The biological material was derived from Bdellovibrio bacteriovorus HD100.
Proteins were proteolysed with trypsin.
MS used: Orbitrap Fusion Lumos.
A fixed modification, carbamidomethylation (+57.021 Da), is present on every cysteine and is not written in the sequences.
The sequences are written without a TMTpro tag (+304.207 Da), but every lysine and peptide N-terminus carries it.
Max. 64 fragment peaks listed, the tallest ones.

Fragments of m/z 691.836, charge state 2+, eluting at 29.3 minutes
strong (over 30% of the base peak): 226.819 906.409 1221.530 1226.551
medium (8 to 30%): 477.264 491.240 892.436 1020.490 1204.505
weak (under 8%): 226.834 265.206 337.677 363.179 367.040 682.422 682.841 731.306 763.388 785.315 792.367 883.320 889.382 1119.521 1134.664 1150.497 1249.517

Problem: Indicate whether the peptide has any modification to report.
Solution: No, there is none to report.

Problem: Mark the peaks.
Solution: y3 363.18 | y4 491.24 | y7 792.37 | y8 906.41 | b2 477.26 | b5 763.39 | b6 892.44 | b7 1020.49 | y8-17 889.38

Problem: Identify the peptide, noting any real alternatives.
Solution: GDNTAEQMGR 99%

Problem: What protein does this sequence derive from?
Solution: Putative Zn-dependent protease (Bd1975, Q6MLN2), residues 36 to 45.

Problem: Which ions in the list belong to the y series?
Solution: y3, y4, y7 and y8.